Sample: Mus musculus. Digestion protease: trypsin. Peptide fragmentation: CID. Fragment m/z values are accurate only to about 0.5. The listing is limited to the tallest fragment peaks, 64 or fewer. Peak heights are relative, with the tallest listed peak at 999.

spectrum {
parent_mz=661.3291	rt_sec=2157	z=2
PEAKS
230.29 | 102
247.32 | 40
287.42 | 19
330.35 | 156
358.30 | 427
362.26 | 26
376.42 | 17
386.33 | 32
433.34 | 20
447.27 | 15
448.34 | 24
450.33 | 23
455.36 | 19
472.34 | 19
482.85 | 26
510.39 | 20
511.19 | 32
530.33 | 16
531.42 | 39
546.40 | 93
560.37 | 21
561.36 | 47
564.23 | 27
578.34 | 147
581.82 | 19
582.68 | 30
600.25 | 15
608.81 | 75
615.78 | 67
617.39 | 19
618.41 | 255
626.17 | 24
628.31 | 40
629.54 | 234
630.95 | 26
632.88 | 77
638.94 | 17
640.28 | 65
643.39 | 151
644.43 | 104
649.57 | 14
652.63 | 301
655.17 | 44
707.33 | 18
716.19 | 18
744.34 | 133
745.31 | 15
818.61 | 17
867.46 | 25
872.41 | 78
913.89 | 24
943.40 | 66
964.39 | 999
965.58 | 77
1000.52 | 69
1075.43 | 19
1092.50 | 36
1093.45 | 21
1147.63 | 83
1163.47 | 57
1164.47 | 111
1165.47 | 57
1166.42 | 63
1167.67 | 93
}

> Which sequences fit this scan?
(tmt)-QPC(cam)EQAGFR 99%

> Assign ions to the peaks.
y4 at 450.33, y5 +Q at 578.34, y7 +C(cam)E at 867.46, y8 +P at 964.39, y8²⁺ at 482.85, b1 +(tmt)-Q at 358.30, b4 +PC(cam)E at 744.34, b5 +Q at 872.41, b6 +A at 943.40, b7 +G at 1000.52, b8 +F at 1147.63, y3-NH3 at 362.26, y5-H2O at 560.37, y5-NH3 at 561.36, a1 at 330.35, p-H2O²⁺ at 652.63, b4+i at 745.31, y8+i at 965.58

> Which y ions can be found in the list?
y4, y5, y7 and y8.

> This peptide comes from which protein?
Ectonucleoside triphosphate diphosphohydrolase 3 (Entpd3, Q8BFW6), residues 8 to 16.

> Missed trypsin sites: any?
None present.